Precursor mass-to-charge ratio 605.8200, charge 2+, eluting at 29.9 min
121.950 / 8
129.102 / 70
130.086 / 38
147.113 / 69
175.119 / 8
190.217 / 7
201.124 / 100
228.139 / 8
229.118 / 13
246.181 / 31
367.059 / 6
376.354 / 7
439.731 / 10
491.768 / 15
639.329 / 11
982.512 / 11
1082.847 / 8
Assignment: DLSQKYTEVK
Match probability: 0.90
Modifications: none | Chemical formula: C53H87N13O19 | Monoisotopic mass: 1209.6241 Da | Share of listed intensity explained: 87% | Protein: Uveal autoantigen with coiled-coil domains and ankyrin repeats (UACA, Q9BZF9) | Protein positions: 1074-1083 | Stretches of unproven order: D1-L2, S3-K5, Y6-E8
Identified fragments:
147.113 → y1+
246.181 → y2+
639.329 → y5+
982.512 → y8+
491.768 → y8++
229.118 → b2+
129.102 → y1-H2O+
130.086 → y1-NH3+
439.731 → y7-NH3++
201.124 → a2+

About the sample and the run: The biological source of the sample is Homo sapiens. Sample details: run type: fraction series; material: kidney cortex biopsy, pooled; fraction: gel slice 06. Enzyme used for proteolysis: trypsin. Recorded on Q Exactive HF.